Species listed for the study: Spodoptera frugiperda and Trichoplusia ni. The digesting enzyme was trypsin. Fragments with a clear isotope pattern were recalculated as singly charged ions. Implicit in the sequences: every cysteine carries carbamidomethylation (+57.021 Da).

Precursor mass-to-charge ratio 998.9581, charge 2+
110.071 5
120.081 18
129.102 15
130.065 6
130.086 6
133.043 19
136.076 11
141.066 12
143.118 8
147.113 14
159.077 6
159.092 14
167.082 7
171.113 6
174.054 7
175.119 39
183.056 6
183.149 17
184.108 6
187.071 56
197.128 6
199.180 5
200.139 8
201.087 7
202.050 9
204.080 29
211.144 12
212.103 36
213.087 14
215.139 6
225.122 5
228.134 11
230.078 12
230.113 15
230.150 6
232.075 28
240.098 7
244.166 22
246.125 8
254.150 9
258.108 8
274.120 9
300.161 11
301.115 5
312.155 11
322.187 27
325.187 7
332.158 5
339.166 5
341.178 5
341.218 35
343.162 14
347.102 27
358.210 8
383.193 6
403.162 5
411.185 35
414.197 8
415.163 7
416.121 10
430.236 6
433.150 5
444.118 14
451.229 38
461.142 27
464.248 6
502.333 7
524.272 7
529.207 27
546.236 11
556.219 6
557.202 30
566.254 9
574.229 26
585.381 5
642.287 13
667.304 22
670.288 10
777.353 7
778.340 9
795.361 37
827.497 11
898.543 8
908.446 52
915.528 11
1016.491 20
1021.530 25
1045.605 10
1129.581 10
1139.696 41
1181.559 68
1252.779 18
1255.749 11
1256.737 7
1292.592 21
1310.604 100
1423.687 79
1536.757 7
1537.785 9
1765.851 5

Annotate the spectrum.
y1: 175.119
y2: 322.187
y3: 451.229
y4: 566.254
y5: 667.304
y6: 795.361
y7: 908.446
y8: 1021.530
y9: 1181.559
y10: 1310.604
y11: 1423.687
y14: 1765.851
b2: 232.075
b3: 347.102
b4: 461.142
b5: 574.229
y6-H2O: 777.353
y6-NH3: 778.340
y10-H2O: 1292.592
b4-NH3: 444.118
b5-H2O: 556.219
b5-NH3: 557.202
b6-NH3: 670.288
a1: 133.043
a2: 204.080
a4: 433.150
a5: 546.236
internal-AD-CO: 159.077
internal-AD: 187.071
internal-NL-CO: 200.139
internal-QT-H2O: 212.103
internal-NL: 228.134
internal-DN: 230.078
internal-QT: 230.113
internal-CI-CO: 246.125
internal-CI: 274.120
internal-ADN: 301.115
internal-NLL: 341.218
internal-DNL: 343.162
internal-LEC: 403.162
internal-ADNL: 414.197
immonium F: 120.081

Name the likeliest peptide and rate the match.
- CADNLLECILQTDEFR, probability 0.99

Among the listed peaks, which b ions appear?
b2, b3, b4 and b5.

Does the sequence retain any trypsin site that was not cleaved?
It has none.

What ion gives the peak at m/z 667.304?
m/z 667.304 is labelled y5, which refers to the last 5 residues (TDEFR), charge 1+.

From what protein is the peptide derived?
Protein phosphatase 1B (LOC118275876, A0A2H1V8M8, Spodoptera frugiperda), residues 71 to 86 (other genes whose proteins hold it: 1).